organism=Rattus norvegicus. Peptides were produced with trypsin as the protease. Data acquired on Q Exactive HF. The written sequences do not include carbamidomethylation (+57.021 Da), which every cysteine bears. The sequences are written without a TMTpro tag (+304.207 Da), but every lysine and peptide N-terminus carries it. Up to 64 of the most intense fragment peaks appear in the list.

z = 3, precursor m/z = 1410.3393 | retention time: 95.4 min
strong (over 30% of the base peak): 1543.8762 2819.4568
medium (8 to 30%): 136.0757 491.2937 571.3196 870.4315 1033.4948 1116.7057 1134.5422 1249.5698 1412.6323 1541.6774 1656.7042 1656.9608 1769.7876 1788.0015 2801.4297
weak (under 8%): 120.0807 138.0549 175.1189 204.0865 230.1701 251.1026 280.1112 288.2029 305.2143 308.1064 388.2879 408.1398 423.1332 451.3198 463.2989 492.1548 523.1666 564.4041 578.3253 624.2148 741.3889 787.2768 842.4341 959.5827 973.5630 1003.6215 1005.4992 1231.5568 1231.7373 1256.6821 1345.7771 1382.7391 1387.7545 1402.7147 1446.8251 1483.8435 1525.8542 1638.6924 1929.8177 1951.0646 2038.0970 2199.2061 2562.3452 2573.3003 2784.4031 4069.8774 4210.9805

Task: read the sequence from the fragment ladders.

At charge 3+, a precursor m/z of 1410.3393 gives a neutral mass of 4227.996 Da.

y series from the C-terminal end, starting value H2O + H+ (19.018):
y1 175.1189: +156.1011 = R
y2 288.2029: +113.0840 = L/I
y? 571.3196: +283.1167 = tentatively P + W, order unknown
y? 1003.6215: +432.3019 = K(+304.21)
y? 1116.7057: +113.0842 = L/I
y? 1231.7373: +115.0316 = D
y? 1345.7771: +114.0398 = N
y? 1446.8251: +101.0480 = T
y? 1543.8762: +97.0511 = P
y? 1656.9608: +113.0846 = L/I
y? 1788.0015: +131.0407 = M
y? 1951.0646: +163.0631 = Y
y? 2038.0970: +87.0324 = S
y? 2573.3003: +535.2033 = an unassigned stretch
Subtract the last y ion from the whole peptide (MH+): 1655.70 = an unassigned stretch

In the b series, reading runs from the N-terminus and begins at a proton (1.007):
b1 491.2937: +490.2864 = W with the terminal +304.21
b2 578.3253: +87.0316 = S
b3 741.3889: +163.0636 = Y
b4 870.4315: +129.0426 = E
b5 1033.4948: +163.0633 = Y
b6 1134.5422: +101.0474 = T
b7 1249.5698: +115.0276 = D
b8 1412.6323: +163.0625 = Y
b9 1541.6774: +129.0451 = E
b10 1656.7042: +115.0268 = D
b11 1769.7876: +113.0834 = L/I
b12 1929.8177: +160.0301 = C(+57.02)

From b 1929.8177, y 2038.0970 and the neutral mass: 262.10 = tentatively D + F, or M + M, order unknown

Sequence with mass gaps: WSYEYTDYEDLC[262.10 Da]SYMLPTNDLK[283.1167 Da]LR. L stands for leucine or isoleucine, which have the same mass.

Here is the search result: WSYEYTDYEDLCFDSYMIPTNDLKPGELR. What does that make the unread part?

- FD: calculated 262.095, observed 262.10
- PGE: calculated 283.117, observed 283.1167
Calculated mass 4227.994 Da; observed 4227.996 Da.

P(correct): 0.99
Peak annotations: {"1543.8762": "y11", "1249.5698": "b7", "571.3196": "y5", "1116.7057": "y7", "870.4315": "b4", "1033.4948": "b5", "1656.7042": "b10", "1412.6323": "b8", "1134.5422": "b6", "1656.9608": "y12", "1769.7876": "b11", "1541.6774": "b9", "136.0757": "immonium Y", "491.2937": "b1", "1788.0015": "y13", "741.3889": "b3", "973.5630": "internal PTNDLK", "2038.0970": "y15", "288.2029": "y2", "1525.8542": "y11-18", "1003.6215": "y6", "578.3253": "b2", "423.1332": "internal CFD", "305.2143": "cleaved tag", "175.1189": "y1", "408.1398": "internal DYE", "1446.8251": "y10", "1638.6924": "b10-18", "1231.5568": "b7-18", "463.2989": "a1", "1231.7373": "y8", "1951.0646": "y14", "1345.7771": "y9", "1929.8177": "b12", "120.0807": "immonium F", "251.1026": "internal SY", "523.1666": "internal DYED", "2573.3003": "y19", "308.1064": "internal CF", "1005.4992": "a5", "842.4341": "a4", "280.1112": "internal CF-28"}